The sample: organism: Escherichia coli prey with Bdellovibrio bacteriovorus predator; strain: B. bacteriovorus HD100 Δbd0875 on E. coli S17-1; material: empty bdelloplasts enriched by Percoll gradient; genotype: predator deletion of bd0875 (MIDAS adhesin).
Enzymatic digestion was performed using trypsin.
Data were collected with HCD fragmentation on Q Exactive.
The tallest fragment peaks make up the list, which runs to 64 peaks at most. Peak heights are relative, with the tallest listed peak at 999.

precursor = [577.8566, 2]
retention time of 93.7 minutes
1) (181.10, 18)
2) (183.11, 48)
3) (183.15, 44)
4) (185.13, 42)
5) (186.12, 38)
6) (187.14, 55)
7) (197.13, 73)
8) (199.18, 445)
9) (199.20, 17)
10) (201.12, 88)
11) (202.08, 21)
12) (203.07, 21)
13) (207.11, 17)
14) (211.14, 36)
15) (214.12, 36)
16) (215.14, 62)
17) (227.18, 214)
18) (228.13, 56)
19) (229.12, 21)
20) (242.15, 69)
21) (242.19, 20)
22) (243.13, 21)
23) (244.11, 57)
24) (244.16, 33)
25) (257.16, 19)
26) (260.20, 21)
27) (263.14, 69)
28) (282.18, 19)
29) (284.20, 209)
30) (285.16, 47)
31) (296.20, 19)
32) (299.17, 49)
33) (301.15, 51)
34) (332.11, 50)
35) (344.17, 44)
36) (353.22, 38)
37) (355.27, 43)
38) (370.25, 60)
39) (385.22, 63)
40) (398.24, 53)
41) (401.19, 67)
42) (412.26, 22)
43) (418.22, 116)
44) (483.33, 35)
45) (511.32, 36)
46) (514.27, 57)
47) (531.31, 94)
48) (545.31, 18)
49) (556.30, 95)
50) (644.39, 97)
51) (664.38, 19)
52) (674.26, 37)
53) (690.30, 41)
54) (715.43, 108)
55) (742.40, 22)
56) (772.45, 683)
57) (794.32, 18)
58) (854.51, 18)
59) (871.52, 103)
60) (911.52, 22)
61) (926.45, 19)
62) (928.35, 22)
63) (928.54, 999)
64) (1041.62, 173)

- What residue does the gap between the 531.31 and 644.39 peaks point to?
  That is a gap of 113.08, so it matches leucine or isoleucine (L/I) (residue mass 113.08).

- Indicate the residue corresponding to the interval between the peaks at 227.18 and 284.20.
  The match is glycine (G): gap 57.02, residue mass 57.02.

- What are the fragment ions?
  - y3 +GWR, 418.22
- y4 +I, 531.31
- y5 +L, 644.39
- y6 +A, 715.43
- y7 +G, 772.45
- y8 +V, 871.52
- y9 +G, 928.54
- y10 +L, 1041.62
- b2 +IL, 227.18
- b3 +G, 284.20
- b6 +VGA, 511.32
- y2-NH3, 344.17
- y3-NH3, 401.19
- y4-NH3, 514.27
- y9-NH3, 911.52
- a2, 199.18
- a6, 483.33
- internal AL, 185.13
- internal GVG, 214.12
- internal VGA, 228.13
- internal GAL, 242.15
- internal GW, 244.11
- internal GVGA, 285.16

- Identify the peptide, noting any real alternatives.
  ILGVGALIGWR
Posterior probability: 99%

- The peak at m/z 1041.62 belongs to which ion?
  m/z 1041.62, ion y10, the last 10 residues (LGVGALIGWR), charge 1+.

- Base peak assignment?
  Peak at m/z 928.54, assigned y9: the last 9 residues (GVGALIGWR), charge 1+.

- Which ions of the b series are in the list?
  b2, b3 and b6.

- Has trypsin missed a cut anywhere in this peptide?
  Missed sites: 0.